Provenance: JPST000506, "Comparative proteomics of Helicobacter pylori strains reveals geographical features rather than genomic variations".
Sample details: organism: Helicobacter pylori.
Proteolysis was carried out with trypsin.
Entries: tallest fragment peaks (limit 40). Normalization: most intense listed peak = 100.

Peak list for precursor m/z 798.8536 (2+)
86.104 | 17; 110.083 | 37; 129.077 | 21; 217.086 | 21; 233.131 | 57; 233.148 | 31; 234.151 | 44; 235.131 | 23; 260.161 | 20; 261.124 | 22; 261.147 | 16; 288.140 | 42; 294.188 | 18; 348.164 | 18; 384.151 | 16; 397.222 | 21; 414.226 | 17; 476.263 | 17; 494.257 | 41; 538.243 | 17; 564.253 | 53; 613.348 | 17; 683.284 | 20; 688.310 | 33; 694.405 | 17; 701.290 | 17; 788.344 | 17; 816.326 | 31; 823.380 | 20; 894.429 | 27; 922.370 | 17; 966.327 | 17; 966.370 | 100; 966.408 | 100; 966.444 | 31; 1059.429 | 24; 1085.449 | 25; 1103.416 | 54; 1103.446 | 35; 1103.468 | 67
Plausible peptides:
#1 TWDERYDHPYSK [99%]
Mods: none; Calculated monoisotopic mass: 1595.7005 Da; Error: -4.9 ppm; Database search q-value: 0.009; Protein's organism: Helicobacter pylori; Observed mass: 1595.693 Da; Order taken from the database: T1-W2, D3-R5, Y6-D7, S11-K12
Labelled peaks: y2 at 234.151, y3 at 397.222, y4 at 494.257, b2 at 288.140, b5 at 688.310, b7 at 966.408, b8 at 1103.446, y4-18 at 476.263, b8-18 at 1085.449, internal-PYS at 348.164, internal-DERY at 564.253